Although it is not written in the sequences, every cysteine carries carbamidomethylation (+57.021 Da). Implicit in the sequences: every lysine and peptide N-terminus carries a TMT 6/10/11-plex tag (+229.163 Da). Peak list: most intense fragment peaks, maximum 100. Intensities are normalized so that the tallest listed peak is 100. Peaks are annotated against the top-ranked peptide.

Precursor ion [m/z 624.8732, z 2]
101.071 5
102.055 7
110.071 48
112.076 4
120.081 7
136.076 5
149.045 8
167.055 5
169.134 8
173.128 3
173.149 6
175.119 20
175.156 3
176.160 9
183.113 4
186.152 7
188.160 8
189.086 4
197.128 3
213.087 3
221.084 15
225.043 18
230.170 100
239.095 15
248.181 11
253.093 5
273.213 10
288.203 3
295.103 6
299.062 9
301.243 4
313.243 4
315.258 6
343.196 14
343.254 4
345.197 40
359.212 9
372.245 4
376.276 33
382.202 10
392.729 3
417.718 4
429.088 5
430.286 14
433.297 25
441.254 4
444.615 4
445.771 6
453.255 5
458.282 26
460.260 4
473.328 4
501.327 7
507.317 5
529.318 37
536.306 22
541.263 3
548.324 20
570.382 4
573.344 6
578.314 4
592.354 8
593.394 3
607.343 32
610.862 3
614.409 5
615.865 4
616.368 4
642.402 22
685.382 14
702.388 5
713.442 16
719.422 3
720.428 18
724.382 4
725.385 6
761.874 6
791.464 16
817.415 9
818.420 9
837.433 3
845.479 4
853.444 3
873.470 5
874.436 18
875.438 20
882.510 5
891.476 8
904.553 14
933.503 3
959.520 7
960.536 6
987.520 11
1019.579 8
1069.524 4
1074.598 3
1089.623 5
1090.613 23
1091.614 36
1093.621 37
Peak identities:
- intact tag, 230.17
- b1, 345.20
- b3, 529.32
- y1, 376.28
- y3, 607.34
- b2, 458.28
- b4, 642.40
- y2, 536.31
- y4, 720.43
- y5, 791.46
- b5, 713.44
- y6, 904.55
- a2, 430.29
- a3, 501.33
- a4, 614.41
- b6, 873.47
- precursor-H2O^2 13C, 616.37
- precursor-H2O^2, 615.87
- a6, 845.48
Likeliest peptide: DLALACK
Probability correct: 99%
Mods: only the fixed ones | Theoretical neutral mass: 1247.7313 Da | Precursor error: +0.4 ppm | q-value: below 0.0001

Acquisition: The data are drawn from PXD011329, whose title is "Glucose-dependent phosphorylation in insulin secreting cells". The sample material stems from Rattus norvegicus. The sample: strain: INS-1E; material: cell lysate; medium: Krebs-Ringer bicarbonate HEPES buffer; multiplexed conditions: high glucose 16.7 mM and low glucose 2.5 mM at 5, 30 and 60 min. Protease for the digest: trypsin. The mass spectrometer was LTQ Orbitrap Elite.